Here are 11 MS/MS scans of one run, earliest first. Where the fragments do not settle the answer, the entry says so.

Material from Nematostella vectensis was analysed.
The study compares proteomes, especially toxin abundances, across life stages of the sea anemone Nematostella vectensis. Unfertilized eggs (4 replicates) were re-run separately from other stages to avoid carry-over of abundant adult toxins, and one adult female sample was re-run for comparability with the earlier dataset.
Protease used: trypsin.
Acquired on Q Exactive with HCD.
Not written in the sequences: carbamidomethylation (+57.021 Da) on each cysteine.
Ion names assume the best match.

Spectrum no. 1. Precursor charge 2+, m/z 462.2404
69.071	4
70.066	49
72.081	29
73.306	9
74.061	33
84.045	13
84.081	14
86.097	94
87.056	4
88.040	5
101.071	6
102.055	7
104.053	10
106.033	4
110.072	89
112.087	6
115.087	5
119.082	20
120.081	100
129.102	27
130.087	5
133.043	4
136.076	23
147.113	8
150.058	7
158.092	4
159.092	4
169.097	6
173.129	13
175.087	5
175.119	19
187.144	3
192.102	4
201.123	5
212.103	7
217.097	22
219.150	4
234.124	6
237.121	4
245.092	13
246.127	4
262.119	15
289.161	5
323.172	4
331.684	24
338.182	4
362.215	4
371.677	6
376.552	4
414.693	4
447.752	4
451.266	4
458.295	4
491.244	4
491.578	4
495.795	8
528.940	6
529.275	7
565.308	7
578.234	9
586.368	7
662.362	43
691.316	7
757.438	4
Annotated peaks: y1 +R at 175.119; y2 +Y at 338.182; y3 +L at 451.266; y4 +N at 565.308; y5 +P at 662.362; y5²⁺ at 331.684; b2 +FN at 262.119; y1-NH3 at 158.092; y5-NH3²⁺ at 323.172; b2-NH3 at 245.092; a2 at 234.124; int. NP at 212.103; immonium P at 70.066; immonium L/I at 86.097; immonium N at 87.056; immonium R-NH3 at 112.087; immonium F at 120.081; immonium Y at 136.076
ID: FNPNLYR (more likely than not)

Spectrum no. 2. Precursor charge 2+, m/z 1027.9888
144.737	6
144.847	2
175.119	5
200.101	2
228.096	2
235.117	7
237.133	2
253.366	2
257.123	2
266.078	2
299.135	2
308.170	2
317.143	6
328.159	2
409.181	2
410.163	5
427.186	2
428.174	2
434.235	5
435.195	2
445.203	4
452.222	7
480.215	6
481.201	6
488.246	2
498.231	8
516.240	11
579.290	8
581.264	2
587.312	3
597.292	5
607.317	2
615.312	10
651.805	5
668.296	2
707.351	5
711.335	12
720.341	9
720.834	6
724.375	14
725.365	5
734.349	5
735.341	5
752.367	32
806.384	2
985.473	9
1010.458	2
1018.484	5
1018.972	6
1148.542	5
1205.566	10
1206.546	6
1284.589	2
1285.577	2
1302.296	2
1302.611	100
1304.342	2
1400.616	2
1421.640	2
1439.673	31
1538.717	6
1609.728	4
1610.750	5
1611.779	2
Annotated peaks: -
ID: no reliable match

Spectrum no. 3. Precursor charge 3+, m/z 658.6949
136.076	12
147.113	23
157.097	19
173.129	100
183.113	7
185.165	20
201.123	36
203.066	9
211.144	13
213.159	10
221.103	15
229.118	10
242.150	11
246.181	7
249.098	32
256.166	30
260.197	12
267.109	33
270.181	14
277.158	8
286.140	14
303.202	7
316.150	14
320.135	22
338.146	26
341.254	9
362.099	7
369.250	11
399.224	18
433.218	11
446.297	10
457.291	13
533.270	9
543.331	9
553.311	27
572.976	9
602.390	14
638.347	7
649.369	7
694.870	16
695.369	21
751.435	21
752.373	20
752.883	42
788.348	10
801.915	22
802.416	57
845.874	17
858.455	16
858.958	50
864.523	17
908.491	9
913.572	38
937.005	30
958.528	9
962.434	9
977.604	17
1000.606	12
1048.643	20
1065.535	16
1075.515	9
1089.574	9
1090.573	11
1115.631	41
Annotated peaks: -
ID: no peptide assigned
Part of the spectrum fits: EHALLAYTLGVK (2+), giving y1 at 147.113; y2 at 246.181; b2 at 267.109; y3 at 303.202; b3 at 338.146; y7 at 751.435; y8 at 864.523; y9 at 977.604; y10 at 1048.643

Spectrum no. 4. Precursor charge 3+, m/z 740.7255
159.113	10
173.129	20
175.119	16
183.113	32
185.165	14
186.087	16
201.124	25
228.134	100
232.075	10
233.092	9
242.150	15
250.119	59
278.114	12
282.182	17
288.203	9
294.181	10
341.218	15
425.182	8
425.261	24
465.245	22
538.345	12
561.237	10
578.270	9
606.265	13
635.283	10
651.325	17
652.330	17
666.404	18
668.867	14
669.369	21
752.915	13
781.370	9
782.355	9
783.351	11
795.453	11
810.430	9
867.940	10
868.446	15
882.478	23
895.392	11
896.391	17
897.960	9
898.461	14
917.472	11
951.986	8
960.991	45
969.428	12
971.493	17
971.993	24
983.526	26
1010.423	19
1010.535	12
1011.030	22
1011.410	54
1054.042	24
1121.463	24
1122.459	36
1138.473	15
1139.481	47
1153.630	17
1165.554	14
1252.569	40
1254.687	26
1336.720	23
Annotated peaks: -
ID: no reliable match

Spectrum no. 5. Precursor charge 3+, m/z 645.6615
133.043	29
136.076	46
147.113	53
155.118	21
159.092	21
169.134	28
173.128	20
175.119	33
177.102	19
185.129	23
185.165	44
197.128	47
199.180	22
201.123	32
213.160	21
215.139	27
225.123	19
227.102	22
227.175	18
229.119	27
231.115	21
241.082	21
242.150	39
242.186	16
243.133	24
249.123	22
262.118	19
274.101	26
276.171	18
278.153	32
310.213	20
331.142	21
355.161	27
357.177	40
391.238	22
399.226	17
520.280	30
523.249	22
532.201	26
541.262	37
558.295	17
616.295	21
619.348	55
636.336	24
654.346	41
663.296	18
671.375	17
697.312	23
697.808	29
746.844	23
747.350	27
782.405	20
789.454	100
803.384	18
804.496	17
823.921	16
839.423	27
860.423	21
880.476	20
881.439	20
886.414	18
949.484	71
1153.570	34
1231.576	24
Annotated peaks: -
ID: unassigned

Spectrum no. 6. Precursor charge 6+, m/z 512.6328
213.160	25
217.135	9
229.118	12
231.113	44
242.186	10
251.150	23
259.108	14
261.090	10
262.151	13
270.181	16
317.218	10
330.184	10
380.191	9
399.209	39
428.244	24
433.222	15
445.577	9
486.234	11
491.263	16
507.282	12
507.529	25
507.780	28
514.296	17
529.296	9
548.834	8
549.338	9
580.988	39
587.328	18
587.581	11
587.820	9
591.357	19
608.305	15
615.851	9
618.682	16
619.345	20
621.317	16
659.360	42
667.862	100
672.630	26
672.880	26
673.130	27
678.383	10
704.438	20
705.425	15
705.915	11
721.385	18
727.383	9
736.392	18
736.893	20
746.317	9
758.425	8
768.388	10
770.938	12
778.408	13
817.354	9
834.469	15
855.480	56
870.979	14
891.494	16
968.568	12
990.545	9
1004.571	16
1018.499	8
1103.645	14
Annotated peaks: -
ID: unidentified

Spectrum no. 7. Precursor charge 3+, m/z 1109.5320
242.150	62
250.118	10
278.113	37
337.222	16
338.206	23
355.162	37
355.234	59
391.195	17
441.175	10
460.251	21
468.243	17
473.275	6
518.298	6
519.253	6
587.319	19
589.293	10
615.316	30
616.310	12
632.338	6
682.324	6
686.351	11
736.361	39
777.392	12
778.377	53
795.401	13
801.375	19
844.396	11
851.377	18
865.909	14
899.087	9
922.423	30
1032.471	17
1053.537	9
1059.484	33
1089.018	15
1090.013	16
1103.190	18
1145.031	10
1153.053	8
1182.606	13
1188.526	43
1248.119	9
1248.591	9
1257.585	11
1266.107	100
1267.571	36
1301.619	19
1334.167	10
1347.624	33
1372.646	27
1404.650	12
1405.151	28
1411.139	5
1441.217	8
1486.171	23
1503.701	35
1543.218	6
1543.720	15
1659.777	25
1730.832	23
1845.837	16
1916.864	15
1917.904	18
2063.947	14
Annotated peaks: y23²⁺ at 1347.624; y24²⁺ +D at 1405.151; y26²⁺ +IY at 1543.218; b3 +IAG at 242.150; b4 +I at 355.234; b5 +Y at 518.298; y10-NH3²⁺ at 682.324; b4-H2O at 337.222; b6-H2O at 615.316; b23-NH3²⁺ at 1257.585; int. PAEG at 355.162; y26²⁺ iso1 at 1543.720
ID: IAGIYDTFLEGSNPAEGNPNFWHELFLM[Oxidation]K (about even)

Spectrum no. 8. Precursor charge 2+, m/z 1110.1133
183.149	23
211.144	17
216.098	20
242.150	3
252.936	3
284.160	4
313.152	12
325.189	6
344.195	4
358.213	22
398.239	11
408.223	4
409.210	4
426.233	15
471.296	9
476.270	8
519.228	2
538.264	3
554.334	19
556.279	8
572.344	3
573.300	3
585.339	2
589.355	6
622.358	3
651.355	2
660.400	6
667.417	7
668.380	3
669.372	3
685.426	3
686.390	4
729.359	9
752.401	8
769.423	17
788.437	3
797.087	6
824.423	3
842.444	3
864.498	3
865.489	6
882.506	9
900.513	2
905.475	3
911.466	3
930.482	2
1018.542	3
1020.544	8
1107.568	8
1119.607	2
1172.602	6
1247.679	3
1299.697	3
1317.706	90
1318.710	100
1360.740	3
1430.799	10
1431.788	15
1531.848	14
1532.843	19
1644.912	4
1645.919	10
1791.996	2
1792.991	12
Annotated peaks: -
ID: not identified

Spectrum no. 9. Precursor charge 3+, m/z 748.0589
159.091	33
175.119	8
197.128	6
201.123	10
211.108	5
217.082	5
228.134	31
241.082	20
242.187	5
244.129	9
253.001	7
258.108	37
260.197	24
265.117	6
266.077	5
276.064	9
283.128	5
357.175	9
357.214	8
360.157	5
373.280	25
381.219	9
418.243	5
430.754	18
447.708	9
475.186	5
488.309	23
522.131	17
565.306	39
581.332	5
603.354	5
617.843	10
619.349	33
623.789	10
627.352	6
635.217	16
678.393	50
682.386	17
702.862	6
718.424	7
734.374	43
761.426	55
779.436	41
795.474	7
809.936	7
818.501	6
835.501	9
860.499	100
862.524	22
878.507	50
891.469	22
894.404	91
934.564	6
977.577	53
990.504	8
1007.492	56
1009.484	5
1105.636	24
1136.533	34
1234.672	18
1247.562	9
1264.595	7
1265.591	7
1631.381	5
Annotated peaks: -
ID: no confident match

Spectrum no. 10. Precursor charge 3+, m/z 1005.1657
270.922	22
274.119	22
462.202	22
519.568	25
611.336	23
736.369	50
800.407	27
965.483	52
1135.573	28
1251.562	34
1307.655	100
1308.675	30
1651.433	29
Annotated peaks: y6 at 736.369; y8 +TQ at 965.483; y10 +GI at 1135.573; y12 +AT at 1307.655; b11 at 1251.562
ID: DNMVTHFTASFIAGTIATGITQPFDVMK (about even)

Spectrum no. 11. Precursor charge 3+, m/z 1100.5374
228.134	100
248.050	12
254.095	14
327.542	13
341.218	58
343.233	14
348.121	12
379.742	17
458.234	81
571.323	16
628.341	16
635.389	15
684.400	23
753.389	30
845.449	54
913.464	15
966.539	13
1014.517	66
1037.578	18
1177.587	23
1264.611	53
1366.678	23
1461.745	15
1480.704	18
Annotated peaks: -
ID: not identified